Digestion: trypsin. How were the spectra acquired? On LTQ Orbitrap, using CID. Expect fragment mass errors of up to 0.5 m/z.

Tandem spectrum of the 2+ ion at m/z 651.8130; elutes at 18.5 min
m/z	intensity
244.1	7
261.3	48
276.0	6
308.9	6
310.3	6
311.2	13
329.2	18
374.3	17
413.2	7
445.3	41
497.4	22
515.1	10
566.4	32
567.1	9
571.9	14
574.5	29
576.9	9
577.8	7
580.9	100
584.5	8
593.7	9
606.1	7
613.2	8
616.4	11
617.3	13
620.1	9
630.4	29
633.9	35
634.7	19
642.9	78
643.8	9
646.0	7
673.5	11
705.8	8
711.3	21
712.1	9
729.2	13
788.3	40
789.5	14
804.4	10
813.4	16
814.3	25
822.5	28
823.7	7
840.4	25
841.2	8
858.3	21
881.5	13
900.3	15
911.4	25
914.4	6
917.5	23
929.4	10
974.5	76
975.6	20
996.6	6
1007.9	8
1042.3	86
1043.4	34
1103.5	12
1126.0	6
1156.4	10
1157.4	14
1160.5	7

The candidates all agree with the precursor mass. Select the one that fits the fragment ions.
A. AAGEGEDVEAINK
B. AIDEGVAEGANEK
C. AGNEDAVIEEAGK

A. Matching b and y ions: 20 for A, 3 for B and 3 for C.

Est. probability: 99%
Fragment matches: 261.3 is y2 | 374.3 is y3 | 445.3 is y4 | 574.5 is y5 | 673.5 is y6 | 788.3 is y7 | 917.5 is y8 | 974.5 is y9 | 1103.5 is y10 | 1160.5 is y11 | 580.9 is y11++ | 616.4 is y12++ | 329.2 is b4 | 515.1 is b6 | 630.4 is b7 | 729.2 is b8 | 858.3 is b9 | 929.4 is b10 | 1042.3 is b11 | 1156.4 is b12 | 244.1 is y2-NH3 | 311.2 is b4-H2O | 711.3 is b8-H2O | 840.4 is b9-H2O | 911.4 is b10-H2O | 642.9 is parent-H2O++ | 712.1 is b8-H2O 13C | 841.2 is b9-H2O 13C | 975.6 is y9 13C | 1043.4 is b11 13C